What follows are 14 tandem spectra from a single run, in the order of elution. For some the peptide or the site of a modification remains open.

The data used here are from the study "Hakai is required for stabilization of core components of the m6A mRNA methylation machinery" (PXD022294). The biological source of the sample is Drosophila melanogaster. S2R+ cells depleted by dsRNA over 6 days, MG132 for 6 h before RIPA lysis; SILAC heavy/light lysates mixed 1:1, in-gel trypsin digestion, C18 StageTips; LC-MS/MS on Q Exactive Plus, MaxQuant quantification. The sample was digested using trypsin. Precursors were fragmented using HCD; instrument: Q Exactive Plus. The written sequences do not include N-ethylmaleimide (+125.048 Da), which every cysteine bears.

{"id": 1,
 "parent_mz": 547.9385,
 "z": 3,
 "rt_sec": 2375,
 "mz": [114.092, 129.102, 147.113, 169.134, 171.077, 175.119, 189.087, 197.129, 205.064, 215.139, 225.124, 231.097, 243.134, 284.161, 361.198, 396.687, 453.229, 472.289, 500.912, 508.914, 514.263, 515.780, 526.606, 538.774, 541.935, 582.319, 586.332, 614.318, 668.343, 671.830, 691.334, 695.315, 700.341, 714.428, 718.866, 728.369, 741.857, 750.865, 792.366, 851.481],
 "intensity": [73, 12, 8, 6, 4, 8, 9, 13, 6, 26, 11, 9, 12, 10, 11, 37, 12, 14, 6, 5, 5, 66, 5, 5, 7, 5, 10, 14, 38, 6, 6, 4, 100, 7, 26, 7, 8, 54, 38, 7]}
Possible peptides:
- (ac)-VTGDM(ox)QTHKNPSLR: 0.80
Ions assigned:
700.341 → y12^2+
114.092 → a1
750.865 → y13^2+
668.343 → y12-CH4SO^2+
215.139 → a2
718.866 → y13-CH4SO^2+
614.318 → y10^2+
472.289 → y4
243.134 → b2
225.124 → b2-H2O
586.332 → y5
175.119 → y1
741.857 → y13-H2O^2+
714.428 → y6
851.481 → y7
541.935 → parent-H2O^3+
500.912 → y13^3+
691.334 → y12-H2O^2+
671.830 → y11^2+
582.319 → y10-CH4SO^2+
526.606 → parent-CH4SO^3+

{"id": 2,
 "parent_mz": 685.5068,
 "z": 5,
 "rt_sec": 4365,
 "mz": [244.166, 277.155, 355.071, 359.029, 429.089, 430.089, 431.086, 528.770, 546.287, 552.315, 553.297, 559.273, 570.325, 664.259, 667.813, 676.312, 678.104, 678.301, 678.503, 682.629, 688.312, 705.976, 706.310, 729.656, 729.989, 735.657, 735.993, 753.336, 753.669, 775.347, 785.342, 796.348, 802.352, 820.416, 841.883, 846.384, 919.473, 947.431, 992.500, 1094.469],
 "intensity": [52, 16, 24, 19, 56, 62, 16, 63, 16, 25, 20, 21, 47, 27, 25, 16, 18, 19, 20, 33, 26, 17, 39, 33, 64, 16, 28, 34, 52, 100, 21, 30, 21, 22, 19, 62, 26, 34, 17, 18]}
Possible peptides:
- QAAAEENQEHKEHM(ox)GQVEAAAEATASEDAEPK with an M+1 precursor: 0.80
Ions assigned:
775.347 → y7
729.989 → y21^3+ iso1
846.384 → y8
244.166 → y2
947.431 → y9
729.656 → y21^3+
735.993 → b20^3+ iso1
688.312 → y6
559.273 → y5
802.352 → b22^3+
1094.469 → b20-NH3^2+
735.657 → b20^3+

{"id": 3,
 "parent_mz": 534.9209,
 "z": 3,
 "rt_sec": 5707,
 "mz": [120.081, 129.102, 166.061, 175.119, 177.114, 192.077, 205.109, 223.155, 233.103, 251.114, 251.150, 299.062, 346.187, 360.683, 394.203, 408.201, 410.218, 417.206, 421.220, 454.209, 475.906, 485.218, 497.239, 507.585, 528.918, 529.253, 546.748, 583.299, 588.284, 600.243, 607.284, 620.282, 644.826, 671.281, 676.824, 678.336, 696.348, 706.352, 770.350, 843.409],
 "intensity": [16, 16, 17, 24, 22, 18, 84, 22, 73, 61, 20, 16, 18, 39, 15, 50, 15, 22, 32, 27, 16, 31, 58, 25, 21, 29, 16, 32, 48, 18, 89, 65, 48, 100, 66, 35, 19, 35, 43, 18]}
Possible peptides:
- (ac)-AHIFGQHVADYM(ox)R: 0.80
Ions assigned:
671.281 → y5
607.284 → y5-CH4SO
233.103 → b2-H2O
676.824 → y11^2+
620.282 → y10^2+
251.114 → b2
497.239 → y12^3+
408.201 → b7-H2O^2+
644.826 → y11-CH4SO^2+
588.284 → y10-CH4SO^2+
770.350 → y6
706.352 → y6-CH4SO
678.336 → b6-H2O
421.220 → y3-CH4SO
485.218 → y3
529.253 → parent-H2O^3+ iso1
454.209 → y7^2+
175.119 → y1
417.206 → b7^2+
223.155 → int. HI-CO
528.918 → parent-H2O^3+
251.150 → int. HI
696.348 → b6
600.243 → y4
346.187 → b3-H2O
843.409 → y7-CH4SO
546.748 → y9^2+
120.081 → immonium F

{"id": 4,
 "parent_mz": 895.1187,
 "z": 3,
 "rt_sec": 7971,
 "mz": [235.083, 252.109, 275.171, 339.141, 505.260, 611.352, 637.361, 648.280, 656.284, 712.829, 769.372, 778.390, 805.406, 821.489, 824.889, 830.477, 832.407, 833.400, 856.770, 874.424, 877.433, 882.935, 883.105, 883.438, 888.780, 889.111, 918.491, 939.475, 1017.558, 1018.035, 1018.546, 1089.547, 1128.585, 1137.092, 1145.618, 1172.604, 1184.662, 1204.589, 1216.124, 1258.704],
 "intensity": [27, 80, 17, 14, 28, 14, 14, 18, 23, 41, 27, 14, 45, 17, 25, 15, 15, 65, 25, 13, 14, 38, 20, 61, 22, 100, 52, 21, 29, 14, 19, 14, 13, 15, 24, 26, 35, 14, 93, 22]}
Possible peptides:
- NHSATHALNHCLLQVLGKDTEQK with an M+1 precursor: 0.99
Mods: only the fixed ones
Explained intensity: 86%
Ions assigned:
889.111 → parent-NH3^3+
1216.124 → y21^2+
252.109 → b2
833.400 → b14^2+
883.438 → b15^2+ iso1
918.491 → y8
805.406 → y7
712.829 → b12^2+
882.935 → b15^2+
1017.558 → y9
505.260 → y4
235.083 → b2-NH3
769.372 → b13^2+
1172.604 → y20^2+
856.770 → y22^3+
824.889 → b14-NH3^2+
1145.618 → y10
656.284 → b11^2+
1258.704 → y11
888.780 → parent-H2O^3+
939.475 → b16^2+
648.280 → b6
275.171 → y2
832.407 → b8
1137.092 → y19^2+
339.141 → b3
1018.035 → y17^2+
1089.547 → b19^2+
1204.589 → b21^2+
874.424 → b15-NH3^2+
1128.585 → y10-NH3

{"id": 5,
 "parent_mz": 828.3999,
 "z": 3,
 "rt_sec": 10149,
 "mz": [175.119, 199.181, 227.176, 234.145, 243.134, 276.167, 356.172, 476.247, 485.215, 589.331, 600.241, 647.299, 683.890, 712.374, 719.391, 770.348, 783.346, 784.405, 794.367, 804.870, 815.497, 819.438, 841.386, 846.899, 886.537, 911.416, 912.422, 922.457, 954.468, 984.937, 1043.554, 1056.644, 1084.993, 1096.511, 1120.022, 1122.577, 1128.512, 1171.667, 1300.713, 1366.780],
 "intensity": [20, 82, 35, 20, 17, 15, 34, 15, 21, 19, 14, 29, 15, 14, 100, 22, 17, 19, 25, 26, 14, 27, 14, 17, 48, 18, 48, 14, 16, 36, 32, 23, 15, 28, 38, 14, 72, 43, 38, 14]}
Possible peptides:
- LISSIM(ox)EECGGVSIKFPNSDSK with an M+1 precursor: 0.90
Mods: oxidation on M6
Explained intensity: 36%
Source protein: Drosophila dodeca-satellite protein 1 (Dp1, Q9U982)
Protein positions: 690-711
Taxon: Drosophila melanogaster
Ions assigned:
199.181 → a2
1128.512 → y20^2+
984.937 → y17^2+
227.176 → b2
647.299 → y6
1096.511 → y20-CH4SO^2+
794.367 → y7
234.145 → y2
911.416 → y16^2+
846.899 → y15^2+
1084.993 → y19^2+
922.457 → y8
1122.577 → y10

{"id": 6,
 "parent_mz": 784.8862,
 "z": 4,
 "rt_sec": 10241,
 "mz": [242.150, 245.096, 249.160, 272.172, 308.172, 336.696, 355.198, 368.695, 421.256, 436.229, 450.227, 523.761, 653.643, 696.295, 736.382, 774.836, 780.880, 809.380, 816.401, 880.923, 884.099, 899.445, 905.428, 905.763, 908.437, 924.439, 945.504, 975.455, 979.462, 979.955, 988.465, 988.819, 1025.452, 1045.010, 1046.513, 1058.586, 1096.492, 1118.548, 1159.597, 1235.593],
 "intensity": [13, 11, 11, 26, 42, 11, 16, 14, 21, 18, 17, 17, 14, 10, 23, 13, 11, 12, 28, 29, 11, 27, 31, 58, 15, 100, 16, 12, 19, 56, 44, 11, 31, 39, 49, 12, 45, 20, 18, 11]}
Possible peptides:
- GLHLPM(ox)AYFLQSEACHHLEESSKLPR with an M+2 precursor: 0.98
Mods: oxidation on M6
Explained intensity: 78%
Source protein: E3 SUMO-protein ligase RanBP2 (Nup358, A0A0B4K7J2)
Protein positions: 734-759
Taxon: Drosophila melanogaster
Ions assigned:
924.439 → y15^2+
905.763 → y22^3+ iso1
979.955 → y16-NH3^2+
1046.513 → b9
988.465 → y16^2+
308.172 → b3
1045.010 → y17^2+
905.428 → y22^3+
880.923 → y14^2+
816.401 → y13^2+
899.445 → b8
272.172 → y2
736.382 → b7
421.256 → b4
1118.548 → y18^2+
979.462 → y16-H2O^2+
1159.597 → b10
450.227 → b8^2+
523.761 → b9^2+
945.504 → y8
368.695 → b7^2+
242.150 → int. LQ
1058.586 → y9
988.819 → y24^3+
780.880 → y12^2+
1235.593 → y20^2+
245.096 → int. PM(ox)

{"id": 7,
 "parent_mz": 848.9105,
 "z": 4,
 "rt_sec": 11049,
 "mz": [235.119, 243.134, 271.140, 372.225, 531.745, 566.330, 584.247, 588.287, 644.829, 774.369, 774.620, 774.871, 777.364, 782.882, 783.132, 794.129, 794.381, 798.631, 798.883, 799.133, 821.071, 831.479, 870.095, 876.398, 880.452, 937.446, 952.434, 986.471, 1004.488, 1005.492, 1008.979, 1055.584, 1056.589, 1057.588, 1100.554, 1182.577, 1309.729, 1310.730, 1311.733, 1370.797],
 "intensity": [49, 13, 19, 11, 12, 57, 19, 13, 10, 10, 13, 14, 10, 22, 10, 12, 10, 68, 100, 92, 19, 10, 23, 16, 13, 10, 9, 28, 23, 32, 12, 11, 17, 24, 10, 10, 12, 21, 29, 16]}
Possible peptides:
- SIPHFSDFPPHLIQYVEYGM(ox)HGQEPPPQK with an M+1 precursor: 0.90
Mods: oxidation on M20
Explained intensity: 57%
Source protein: Not1, isoform H (Not1, A0A0B4LEZ3)
Protein positions: 1052-1080
Taxon: Drosophila melanogaster
Ions assigned:
798.883 → y27^4+ iso1
799.133 → y27^4+ iso2
798.631 → y27^4+
566.330 → y5
986.471 → y25^3+
870.095 → y22^3+
584.247 → int. PHFSD
821.071 → y21^3+
774.871 → y26^4+ iso2
774.620 → y26^4+ iso1
880.452 → y8
1008.979 → y17^2+
372.225 → y3
774.369 → y26^4+
1100.554 → y10-CH4SO
1182.577 → y20^2+
937.446 → y24^3+
952.434 → y16^2+

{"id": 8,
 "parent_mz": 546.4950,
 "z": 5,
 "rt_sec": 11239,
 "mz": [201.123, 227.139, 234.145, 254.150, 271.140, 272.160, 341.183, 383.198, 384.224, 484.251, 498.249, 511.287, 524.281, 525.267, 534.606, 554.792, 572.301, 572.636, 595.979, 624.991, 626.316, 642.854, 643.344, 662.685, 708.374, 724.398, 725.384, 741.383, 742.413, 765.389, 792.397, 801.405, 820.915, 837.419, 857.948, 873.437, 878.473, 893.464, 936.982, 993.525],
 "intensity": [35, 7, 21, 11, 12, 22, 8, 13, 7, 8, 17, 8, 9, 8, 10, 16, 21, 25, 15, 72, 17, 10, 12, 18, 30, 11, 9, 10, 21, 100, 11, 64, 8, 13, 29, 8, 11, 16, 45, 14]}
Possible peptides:
- SLSALGNVISALADGNKTHIPYRDSK with an M+1 precursor: 0.90
Mods: none
Explained intensity: 86%
Ions assigned:
765.389 → y6
624.991 → y17^3+
801.405 → y14^2+
936.982 → y17^2+
201.123 → b2
708.374 → y12^2+
857.948 → y15^2+
572.636 → y15^3+ iso1
272.160 → int. LSA
572.301 → y15^3+
742.413 → b8
234.145 → y2
662.685 → y18^3+
626.316 → b7-NH3
893.464 → y16^2+
595.979 → y16^3+
993.525 → y18^2+
383.198 → y6^2+
271.140 → int. GNV
643.344 → b7
724.398 → b8-H2O
254.150 → int. LSA-H2O
878.473 → y7
792.397 → y14-H2O^2+
534.606 → y14^3+
725.384 → b8-NH3
341.183 → b4-H2O
511.287 → b6-H2O
384.224 → int. LGNV

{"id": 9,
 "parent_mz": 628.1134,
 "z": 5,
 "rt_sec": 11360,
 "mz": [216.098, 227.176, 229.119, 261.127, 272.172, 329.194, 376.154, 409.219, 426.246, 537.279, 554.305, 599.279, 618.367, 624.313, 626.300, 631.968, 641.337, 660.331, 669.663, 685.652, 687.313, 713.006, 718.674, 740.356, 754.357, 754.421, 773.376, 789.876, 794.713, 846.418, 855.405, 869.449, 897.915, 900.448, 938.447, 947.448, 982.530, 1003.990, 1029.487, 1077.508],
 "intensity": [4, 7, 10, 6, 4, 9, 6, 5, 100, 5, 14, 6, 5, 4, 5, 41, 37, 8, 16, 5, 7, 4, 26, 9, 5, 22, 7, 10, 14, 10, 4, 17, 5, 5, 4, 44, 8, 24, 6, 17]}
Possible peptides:
- VSEAFHYLSHAQHAISDLM(ox)LDLSQPGPR with an M+1 precursor: 0.98
Mods: oxidation on M19
Explained intensity: 77%
Ions assigned:
426.246 → y4
631.968 → b17^3+
641.337 → y6
718.674 → b19^3+
1003.990 → b18^2+
754.421 → y7
869.449 → y8
1077.508 → b19^2+
669.663 → b18^3+
554.305 → y5
794.713 → b21^3+
789.876 → b14^2+
846.418 → b15^2+
229.119 → int. DL
329.194 → y3
982.530 → y9
376.154 → int. DLM(ox)
261.127 → int. LM(ox)
409.219 → y4-NH3
754.357 → b13^2+
537.279 → y5-NH3
938.447 → b17-H2O^2+
216.098 → int. SQ
624.313 → parent-H2O^5+
272.172 → y2

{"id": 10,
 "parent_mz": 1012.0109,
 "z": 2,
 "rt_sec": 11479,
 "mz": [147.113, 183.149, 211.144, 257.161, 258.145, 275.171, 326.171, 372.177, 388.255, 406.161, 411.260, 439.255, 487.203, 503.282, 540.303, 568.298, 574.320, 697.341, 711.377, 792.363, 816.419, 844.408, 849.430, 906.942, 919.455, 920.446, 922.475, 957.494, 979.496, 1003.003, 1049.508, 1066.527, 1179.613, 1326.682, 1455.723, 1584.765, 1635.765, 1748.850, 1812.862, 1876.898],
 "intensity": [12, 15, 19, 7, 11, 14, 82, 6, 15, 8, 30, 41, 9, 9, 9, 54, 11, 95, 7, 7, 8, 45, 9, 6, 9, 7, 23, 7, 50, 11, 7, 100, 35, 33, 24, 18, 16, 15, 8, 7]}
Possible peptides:
- (+26)-LADLEEFISGPNHADIQK: 0.90
Mods: an acetaldehyde adduct on the N-terminus
Explained intensity: 97%
Source protein: Clathrin heavy chain (Chc, P29742)
Protein positions: 1184-1201
Taxon: Drosophila melanogaster
Ions assigned:
1066.527 → y10
697.341 → b6
326.171 → b3
568.298 → b5
979.496 → y9
844.408 → b7
439.255 → b4
1179.613 → y11
1326.682 → y12
411.260 → a4
1455.723 → y13
922.475 → y8
211.144 → b2
1584.765 → y14
1635.765 → b15
183.149 → a2
1748.850 → b16
388.255 → y3
275.171 → y2
147.113 → y1
258.145 → y2-NH3
574.320 → y5
1003.003 → parent-H2O^2+
503.282 → y4
849.430 → y15^2+
487.203 → int. DLEE
540.303 → a5
816.419 → a7
406.161 → int. EEF
1812.862 → y16
257.161 → y2-H2O
711.377 → y6
1876.898 → b17
957.494 → b8
1049.508 → y10-NH3
372.177 → int. LEE
906.942 → y16^2+

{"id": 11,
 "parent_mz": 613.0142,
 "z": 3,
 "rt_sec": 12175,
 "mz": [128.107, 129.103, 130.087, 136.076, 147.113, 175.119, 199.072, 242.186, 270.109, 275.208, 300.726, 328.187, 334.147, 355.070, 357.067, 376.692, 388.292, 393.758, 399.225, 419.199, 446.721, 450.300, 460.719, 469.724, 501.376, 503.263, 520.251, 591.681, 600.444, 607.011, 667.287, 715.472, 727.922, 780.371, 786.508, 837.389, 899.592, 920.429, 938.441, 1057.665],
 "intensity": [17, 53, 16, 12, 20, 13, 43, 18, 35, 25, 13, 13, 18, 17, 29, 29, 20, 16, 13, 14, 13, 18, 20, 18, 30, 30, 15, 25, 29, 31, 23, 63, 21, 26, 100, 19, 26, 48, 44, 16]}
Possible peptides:
- (+26)-DGALHM(ox)IGTLADVLLKK: 0.90
Mods: an acetaldehyde adduct on the N-terminus and oxidation on M6
Explained intensity: 85%
Source protein: GH01576p (msk, Q86NK4)
Protein positions: 432-448
Taxon: Drosophila melanogaster
Ions assigned:
786.508 → y7
715.472 → y6
129.103 → y1-H2O
920.429 → b9-H2O
938.441 → b9
199.072 → b2
270.109 → b3
607.011 → parent-H2O^3+
501.376 → y4
600.444 → y5
780.371 → b7
899.592 → y8
275.208 → y2
591.681 → parent-CH4SO^3+
667.287 → b6
727.922 → y13^2+
147.113 → y1
388.292 → y3
460.719 → b9-H2O^2+
837.389 → b8
469.724 → b9^2+
334.147 → b6^2+
242.186 → int. LK
450.300 → y8^2+
393.758 → y7^2+
1057.665 → y10
130.087 → y1-NH3
520.251 → b5
419.199 → b8^2+
328.187 → int. DVL
300.726 → y5^2+
399.225 → int. LADV

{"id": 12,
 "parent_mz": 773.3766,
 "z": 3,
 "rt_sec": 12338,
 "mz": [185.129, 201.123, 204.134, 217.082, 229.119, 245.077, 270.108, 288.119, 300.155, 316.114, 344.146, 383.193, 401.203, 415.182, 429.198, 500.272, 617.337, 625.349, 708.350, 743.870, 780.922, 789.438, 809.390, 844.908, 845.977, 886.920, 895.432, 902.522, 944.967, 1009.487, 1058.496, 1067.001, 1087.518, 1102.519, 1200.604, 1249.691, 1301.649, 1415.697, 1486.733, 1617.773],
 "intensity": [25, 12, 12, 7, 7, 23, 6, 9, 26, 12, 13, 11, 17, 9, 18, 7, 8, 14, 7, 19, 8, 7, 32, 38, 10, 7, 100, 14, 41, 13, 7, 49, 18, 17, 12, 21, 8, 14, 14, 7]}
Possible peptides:
- LADEVTAMANTLCELRQEGK with an M+1 precursor: 0.99
Mods: only the fixed ones
Explained intensity: 85%
Source protein: Vinculin (Vinc, O46037)
Protein positions: 323-342
Taxon: Drosophila melanogaster
Ions assigned:
895.432 → y15^2+
1067.001 → y18^2+
944.967 → y16^2+
844.908 → y14^2+
809.390 → y13^2+
300.155 → b3
185.129 → b2
245.077 → int. DE
743.870 → y12^2+
1087.518 → y8
429.198 → b4
401.203 → a4
1102.519 → y19^2+
1415.697 → y11
1486.733 → y12
1009.487 → y17^2+
344.146 → int. DEV
201.123 → int. VT
316.114 → int. ADE
1200.604 → y9
204.134 → y2
415.182 → int. ADEV
617.337 → y5
1301.649 → y10
229.119 → int. EV
1058.496 → y18-NH3^2+
708.350 → y11^2+
1617.773 → y13
217.082 → int. DE-CO
886.920 → y15-NH3^2+

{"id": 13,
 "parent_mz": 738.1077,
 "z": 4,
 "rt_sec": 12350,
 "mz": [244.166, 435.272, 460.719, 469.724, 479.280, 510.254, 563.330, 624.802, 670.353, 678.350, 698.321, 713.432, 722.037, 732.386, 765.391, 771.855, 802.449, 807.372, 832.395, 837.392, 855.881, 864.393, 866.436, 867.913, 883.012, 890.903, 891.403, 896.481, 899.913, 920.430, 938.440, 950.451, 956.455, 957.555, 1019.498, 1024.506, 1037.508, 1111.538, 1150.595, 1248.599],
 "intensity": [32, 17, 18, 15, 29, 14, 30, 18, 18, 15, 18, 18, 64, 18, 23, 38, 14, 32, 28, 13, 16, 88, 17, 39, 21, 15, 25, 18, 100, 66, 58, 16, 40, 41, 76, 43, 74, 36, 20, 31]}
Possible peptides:
- VSICHTATVIANAFM(ox)HSGTTSDQFLR with an M+1 precursor: 0.99
Mods: oxidation on M15
Explained intensity: 78%
Source protein: 26S proteasome non-ATPase regulatory subunit 1 (Rpn2, Q9V3P6)
Protein positions: 377-402
Taxon: Drosophila melanogaster
Ions assigned:
899.913 → y16^2+
864.393 → y15^2+
1019.498 → b9-H2O
1037.508 → b9
920.430 → b8-H2O
938.440 → b8
1024.506 → y9
956.455 → y17^2+
867.913 → y16-CH4SO^2+
771.855 → y13^2+
1111.538 → y10
807.372 → y14^2+
1248.599 → y11
563.330 → y4
832.395 → y15-CH4SO^2+
891.403 → y16-NH3^2+
765.391 → y6
1150.595 → b10
624.802 → y11^2+
460.719 → b8-H2O^2+
698.321 → y12^2+
866.436 → y7
435.272 → y3
950.451 → y25^3+
855.881 → y15-NH3^2+
890.903 → y16-H2O^2+
469.724 → b8^2+
510.254 → b9-H2O^2+
837.392 → b7

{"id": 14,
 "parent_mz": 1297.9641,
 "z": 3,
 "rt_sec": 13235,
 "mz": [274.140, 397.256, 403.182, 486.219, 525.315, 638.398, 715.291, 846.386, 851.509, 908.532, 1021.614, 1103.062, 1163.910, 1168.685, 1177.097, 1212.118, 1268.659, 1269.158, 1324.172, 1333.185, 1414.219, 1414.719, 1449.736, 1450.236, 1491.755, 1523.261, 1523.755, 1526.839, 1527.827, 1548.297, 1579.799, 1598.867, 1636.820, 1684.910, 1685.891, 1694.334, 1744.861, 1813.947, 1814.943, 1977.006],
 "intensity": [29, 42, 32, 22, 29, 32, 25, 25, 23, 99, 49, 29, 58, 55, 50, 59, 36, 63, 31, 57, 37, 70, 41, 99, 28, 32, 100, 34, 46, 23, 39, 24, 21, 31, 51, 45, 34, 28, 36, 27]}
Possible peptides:
- SSVETN(deam)NLM(ox)AYQIAFDLYESATQEFLGNVLQHLK with an M+1 precursor: 0.80
- SSVETNN(deam)LM(ox)AYQIAFDLYESATQEFLGNVLQHLK with an M+1 precursor: 0.10
Source protein: 26S proteasome non-ATPase regulatory subunit 1 (Rpn2, Q9V3P6)
Protein positions: 239-272
Taxon: Drosophila melanogaster
Ions assigned under the best match:
1523.755 → y26^2+ iso1
908.532 → y8
1450.236 → y25^2+ iso1
1414.719 → y24^2+ iso1
1269.158 → y22^2+ iso1
1212.118 → y21^2+
1168.685 → y10
1021.614 → y9
1694.334 → y29^2+
397.256 → y3
1449.736 → y25^2+
1579.799 → y27^2+
1414.219 → y24^2+
1814.943 → y16 iso1
1268.659 → y22^2+
1526.839 → y13
1744.861 → y30^2+
403.182 → b4
638.398 → y5
1523.261 → y26^2+
1684.910 → y15
1324.172 → y23-NH3^2+
274.140 → b3
1103.062 → y19^2+
525.315 → y4
1813.947 → y16
1977.006 → y17
846.386 → b8
715.291 → b7-H2O
851.509 → y7
486.219 → b5-H2O
1636.820 → y28^2+